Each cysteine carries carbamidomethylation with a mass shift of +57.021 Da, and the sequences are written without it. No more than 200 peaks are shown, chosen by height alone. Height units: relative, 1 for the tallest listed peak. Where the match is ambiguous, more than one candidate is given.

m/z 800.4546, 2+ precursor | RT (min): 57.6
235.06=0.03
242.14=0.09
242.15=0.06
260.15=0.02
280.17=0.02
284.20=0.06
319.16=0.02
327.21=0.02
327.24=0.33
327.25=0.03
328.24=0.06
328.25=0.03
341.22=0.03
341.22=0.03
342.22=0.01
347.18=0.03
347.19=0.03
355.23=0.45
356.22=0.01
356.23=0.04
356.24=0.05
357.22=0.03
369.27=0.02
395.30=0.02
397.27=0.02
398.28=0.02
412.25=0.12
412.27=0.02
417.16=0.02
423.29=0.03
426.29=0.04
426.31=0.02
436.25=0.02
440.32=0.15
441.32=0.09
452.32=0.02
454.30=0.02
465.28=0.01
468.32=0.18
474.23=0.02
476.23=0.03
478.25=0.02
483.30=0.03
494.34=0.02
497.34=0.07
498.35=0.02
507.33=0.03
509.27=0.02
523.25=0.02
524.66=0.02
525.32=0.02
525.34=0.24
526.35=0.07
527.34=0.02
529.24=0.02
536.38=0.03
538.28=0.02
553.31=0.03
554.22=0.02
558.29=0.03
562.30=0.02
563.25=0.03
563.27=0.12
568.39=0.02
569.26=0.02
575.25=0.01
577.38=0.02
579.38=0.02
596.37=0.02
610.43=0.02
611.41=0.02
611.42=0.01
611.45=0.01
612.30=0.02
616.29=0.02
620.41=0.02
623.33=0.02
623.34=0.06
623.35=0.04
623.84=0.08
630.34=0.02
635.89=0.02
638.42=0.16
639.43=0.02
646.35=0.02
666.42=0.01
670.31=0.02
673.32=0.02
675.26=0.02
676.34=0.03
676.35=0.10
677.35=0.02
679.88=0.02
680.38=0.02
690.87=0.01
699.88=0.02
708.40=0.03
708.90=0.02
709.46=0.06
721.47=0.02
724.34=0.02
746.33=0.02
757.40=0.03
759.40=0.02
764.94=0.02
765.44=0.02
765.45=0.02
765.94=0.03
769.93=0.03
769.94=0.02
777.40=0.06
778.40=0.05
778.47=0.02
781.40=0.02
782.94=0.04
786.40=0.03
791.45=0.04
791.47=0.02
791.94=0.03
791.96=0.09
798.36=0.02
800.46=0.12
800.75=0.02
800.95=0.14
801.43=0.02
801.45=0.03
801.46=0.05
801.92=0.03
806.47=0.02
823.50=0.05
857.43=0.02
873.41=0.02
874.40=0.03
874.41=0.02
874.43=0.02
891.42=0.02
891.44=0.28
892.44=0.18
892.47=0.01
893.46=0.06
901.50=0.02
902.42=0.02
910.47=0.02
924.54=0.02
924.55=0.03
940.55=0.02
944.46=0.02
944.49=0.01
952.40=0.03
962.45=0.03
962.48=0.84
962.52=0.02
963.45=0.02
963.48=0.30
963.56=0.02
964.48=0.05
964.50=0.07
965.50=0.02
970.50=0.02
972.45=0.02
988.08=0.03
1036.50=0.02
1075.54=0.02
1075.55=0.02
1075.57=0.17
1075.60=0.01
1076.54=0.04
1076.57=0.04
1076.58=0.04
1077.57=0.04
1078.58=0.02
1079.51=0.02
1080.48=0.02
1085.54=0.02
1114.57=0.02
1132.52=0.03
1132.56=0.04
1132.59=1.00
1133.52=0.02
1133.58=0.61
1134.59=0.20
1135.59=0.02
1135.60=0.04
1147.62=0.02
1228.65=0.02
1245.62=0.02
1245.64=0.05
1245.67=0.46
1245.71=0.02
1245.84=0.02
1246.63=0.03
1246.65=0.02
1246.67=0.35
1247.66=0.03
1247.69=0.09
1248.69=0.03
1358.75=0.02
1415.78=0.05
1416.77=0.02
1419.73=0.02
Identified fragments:
y3 +AEK	347.19
y5 +SE	563.27
y6 +L	676.35
y7 +T	777.40
y8 +N	891.44
y9 +A	962.48
y10 +I	1075.57
y11 +G	1132.59
y12 +I	1245.67
y12²⁺	623.34
y13 +I	1358.75
y13²⁺	679.88
y14 +G	1415.78
y14²⁺	708.40
y15²⁺ +I	764.94
b3 +AIG	242.15
b4 +I	355.23
b5 +I	468.32
b6 +G	525.34
b7 +I	638.42
b8 +A	709.46
b9 +N	823.50
b10 +T	924.55
y9-H2O	944.46
y11-H2O	1114.57
y12-NH3	1228.65
y14-NH3²⁺	699.88
b6-H2O	507.33
b7-H2O	620.41
b9-NH3	806.47
a5	440.32
a6	497.34
a7	610.43
precursor-H2O²⁺	791.45
precursor-NH3²⁺	791.94
precursor²⁺	800.46
internal-IGI	284.20
internal-SEAE	417.16
b4+i	356.24
a5+i	441.32
a6+i	498.35
b6+i	526.35
y12²⁺+i	623.84
b7+i	639.43
y13²⁺+i	680.38
y14²⁺+i	708.90
y15²⁺+i	765.44
y7+i	778.40
precursor²⁺+i	800.95
precursor²⁺+2i	801.45
y8+i	892.44
y9+i	963.48
y9+2i	964.48
y9+3i	965.50
y10+i	1076.57
y10+2i	1077.57
y10+3i	1078.58
y11+i	1133.58
y11+2i	1134.59
y11+3i	1135.59
y11+3i	1135.60
Match: AIGIIGIANTLSEAEK (99%)
Modified residues: none
Chemical formula: C70H122N18O24
Calculated mass: 1598.8879 Da
Mass error: +4.2 ppm
Explained intensity: 63%
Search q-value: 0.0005
Species: Candidatus Lokiarchaeum
Precursor neutral mass: 1598.895 Da
Residues the ladder does not order: S12-E13, A14-K16

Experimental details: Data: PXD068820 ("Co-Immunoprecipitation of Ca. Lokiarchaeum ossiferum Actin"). This one is from Candidatus Lokiarchaeum ossiferum. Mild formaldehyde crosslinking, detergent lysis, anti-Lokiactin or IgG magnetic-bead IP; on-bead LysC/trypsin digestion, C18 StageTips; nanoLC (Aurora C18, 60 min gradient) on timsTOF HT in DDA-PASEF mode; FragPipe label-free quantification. Sample conditions: material: formaldehyde-crosslinked cell lysate; treatment: IgG beads (control); extract: immunoprecipitation, on-bead digest. Digestion: trypsin. The measurements were made on timsTOF HT.